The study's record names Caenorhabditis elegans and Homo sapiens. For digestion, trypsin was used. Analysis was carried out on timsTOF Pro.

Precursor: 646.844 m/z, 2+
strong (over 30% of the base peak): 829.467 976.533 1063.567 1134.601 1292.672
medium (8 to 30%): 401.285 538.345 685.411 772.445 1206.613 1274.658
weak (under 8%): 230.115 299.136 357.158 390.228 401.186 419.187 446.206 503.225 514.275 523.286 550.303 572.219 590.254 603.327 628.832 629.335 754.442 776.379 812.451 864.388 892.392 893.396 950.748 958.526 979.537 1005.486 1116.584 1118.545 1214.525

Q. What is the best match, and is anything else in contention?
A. SAASFGSFHLIR
Conf.: 0.99
Not ruled out: none in contention

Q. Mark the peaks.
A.
m/z 1292.672: precursor
m/z 829.467: y7
m/z 1063.567: y9
m/z 976.533: y8
m/z 1134.601: y10
m/z 685.411: y5
m/z 772.445: y6
m/z 538.345: y4
m/z 401.285: y3
m/z 1116.584: y10-H2O
m/z 299.136: b4-H2O
m/z 812.451: y7-NH3
m/z 893.396: b9 M+1
m/z 892.392: b9
m/z 523.286: y9-H2O 2+
m/z 603.327: y11 2+
m/z 230.115: b3
m/z 1005.486: b10
m/z 958.526: y8-H2O
m/z 446.206: b5-H2O
m/z 754.442: y6-H2O
m/z 503.225: b6-H2O
m/z 590.254: b7-H2O

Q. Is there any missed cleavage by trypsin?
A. None present.